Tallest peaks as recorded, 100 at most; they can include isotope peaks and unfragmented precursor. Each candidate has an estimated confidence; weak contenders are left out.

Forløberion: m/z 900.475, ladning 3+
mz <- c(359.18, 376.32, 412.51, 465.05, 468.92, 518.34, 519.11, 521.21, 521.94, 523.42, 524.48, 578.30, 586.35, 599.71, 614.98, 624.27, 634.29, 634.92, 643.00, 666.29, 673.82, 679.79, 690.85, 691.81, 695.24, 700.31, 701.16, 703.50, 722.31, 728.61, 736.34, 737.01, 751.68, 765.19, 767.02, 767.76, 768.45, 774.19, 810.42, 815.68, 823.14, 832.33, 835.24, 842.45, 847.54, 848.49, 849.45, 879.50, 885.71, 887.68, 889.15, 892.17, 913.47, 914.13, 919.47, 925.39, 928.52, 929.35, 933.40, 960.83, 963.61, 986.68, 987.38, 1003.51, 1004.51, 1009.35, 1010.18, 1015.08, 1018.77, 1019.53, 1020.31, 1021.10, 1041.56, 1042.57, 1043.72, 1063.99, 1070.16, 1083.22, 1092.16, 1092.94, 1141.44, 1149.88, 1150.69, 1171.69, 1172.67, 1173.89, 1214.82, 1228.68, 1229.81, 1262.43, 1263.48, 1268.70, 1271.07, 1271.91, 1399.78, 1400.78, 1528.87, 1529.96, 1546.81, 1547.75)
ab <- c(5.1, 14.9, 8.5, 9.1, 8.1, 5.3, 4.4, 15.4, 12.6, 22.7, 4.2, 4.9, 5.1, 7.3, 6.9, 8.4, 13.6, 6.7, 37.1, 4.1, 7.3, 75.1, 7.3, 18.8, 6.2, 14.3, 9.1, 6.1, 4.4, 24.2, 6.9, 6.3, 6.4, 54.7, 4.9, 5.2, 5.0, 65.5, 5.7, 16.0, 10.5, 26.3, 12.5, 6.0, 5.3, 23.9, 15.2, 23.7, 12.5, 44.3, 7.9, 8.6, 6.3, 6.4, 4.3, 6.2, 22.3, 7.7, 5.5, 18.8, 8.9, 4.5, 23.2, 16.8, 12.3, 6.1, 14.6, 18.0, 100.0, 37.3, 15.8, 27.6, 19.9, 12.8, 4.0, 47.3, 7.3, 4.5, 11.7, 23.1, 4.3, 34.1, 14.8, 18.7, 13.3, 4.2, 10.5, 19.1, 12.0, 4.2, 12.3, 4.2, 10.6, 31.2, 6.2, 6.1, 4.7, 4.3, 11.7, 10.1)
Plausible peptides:
#1 [+229.1629]-DIHLDIVYC[+57.0215]IGPAPAPSALEYR - 0.90
Modifications: a TMT 6/10/11-plex tag on the N-terminus and carbamidomethylation on C9 | Explained intensity: 20% | Bond coverage: 9 of 21 | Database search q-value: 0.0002 | Taxon: Paratrimastix pyriformis | Precursor neutral mass: 2698.403 Da | Order taken from the database: D1-D5, Y8-C9, P12-A13, P14-A15, P16-Y21
Peak assignments: b5²⁺ (412.51) | b6²⁺ (468.92) | b7²⁺ (518.34) | y11²⁺ (586.35) | y12²⁺ (614.98) | y5-NH3 (634.29) | b9²⁺ (679.79) | b11²⁺ (765.19) | y7 (835.24) | y9 (1003.51) | y9 13C (1004.51) | y11 (1171.69) | y11 13C (1172.67) | y12 (1228.68) | y12 13C (1229.81) | b21²⁺ (1263.48) | b11 (1528.87) | b11 13C (1529.96)

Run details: The sample originates from Paratrimastix pyriformis. Experimental condition: material: cells; tmt channels: differential centrifugation subcellular fractions (LOPIT). Proteins were digested with trypsin. Acquired on Orbitrap Fusion with CID. Fragment m/z values are accurate only to about 0.5.